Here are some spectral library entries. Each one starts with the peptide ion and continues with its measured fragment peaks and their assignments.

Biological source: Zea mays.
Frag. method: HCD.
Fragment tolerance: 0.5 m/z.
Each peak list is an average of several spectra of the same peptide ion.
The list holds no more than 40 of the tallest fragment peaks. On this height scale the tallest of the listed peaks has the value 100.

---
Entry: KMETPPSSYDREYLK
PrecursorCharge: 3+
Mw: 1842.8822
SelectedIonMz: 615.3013
m_z: [129.5, 130.3, 136.1, 147.2, 167.1, 185.2, 215.2, 225.2, 243.2, 260.2, 261.1, 362.2, 472.3, 473.4, 490.4, 524.3, 605.1, 609.8, 629.6, 669.2, 678.2, 679.1, 708.5, 711.6, 728.7, 784.2, 793.1, 835.7, 840.6, 849.7, 858.7, 859.5, 1073.6, 1160.6, 1161.6, 1208.7, 1257.7, 1258.7, 1354.7, 1355.7]
I: [42, 5, 15, 14, 7, 4, 4, 6, 4, 7, 7, 4, 5, 6, 6, 5, 7, 13, 18, 12, 100, 12, 6, 6, 15, 12, 21, 6, 8, 8, 23, 4, 5, 7, 5, 4, 20, 10, 9, 5]
label: [null, null, "Y immonium", "y1+", null, null, null, null, null, null, null, null, "b4-H2O+", "b4-NH3+", "b4+", null, null, "prec-H2O+++", "y10++", "y11-H2O++", "y11++", null, "y5+", "b12++", "y12++", "b13-H2O++ or y13-H2O++", "y13++ or b13++", null, null, null, "y14++", null, "y8+", "y9+", "y9+ isotope", null, "y10+", "y10+ isotope", "y11+", "y11+ isotope"]
Match probability: 0.99

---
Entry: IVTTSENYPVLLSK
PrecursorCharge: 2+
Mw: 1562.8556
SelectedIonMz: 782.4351
m_z: [147.2, 171.1, 185.2, 200.2, 266.2, 375.3, 397.3, 461.4, 494.3, 537.4, 656.6, 657.5, 658.6, 660.4, 696.4, 700.6, 819.6, 916.6, 1062.7, 1149.7, 1150.7, 1250.8, 1251.7, 1351.8, 1352.8]
I: [17, 8, 100, 4, 7, 4, 11, 9, 7, 4, 80, 28, 17, 7, 7, 8, 23, 8, 16, 37, 25, 19, 16, 31, 30]
label: ["y1+", null, "a2+", null, null, null, "b4-H2O+", null, null, null, "y6+", "y6+ isotope", null, null, null, null, "y7+", "y8-NH3+", "y9+", "y10+", "y10+ isotope", "y11+", "y11+ isotope", "y12+", "y12+ isotope"]
Match probability: 0.99

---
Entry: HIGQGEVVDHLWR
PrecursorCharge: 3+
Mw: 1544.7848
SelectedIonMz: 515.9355
m_z: [436.3, 474.4, 556.0, 594.4, 611.4, 612.4, 622.4, 705.5, 709.5, 721.5, 726.5, 825.5, 826.5, 924.6, 925.6, 935.5, 1053.6, 1110.6, 1111.7]
I: [13, 40, 14, 14, 100, 26, 64, 6, 6, 42, 89, 68, 23, 34, 11, 23, 9, 37, 16]
label: ["b4+", "y3+", "y9++", "y4-NH3+", "y4+", "y4+ isotope", "b6+", null, "y5-NH3+", "b7+", "y5+", "y6+", "y6+ isotope", "y7+", "y7+ isotope", "b9+", "y8+", "y9+", "y9+ isotope"]
Match probability: 0.99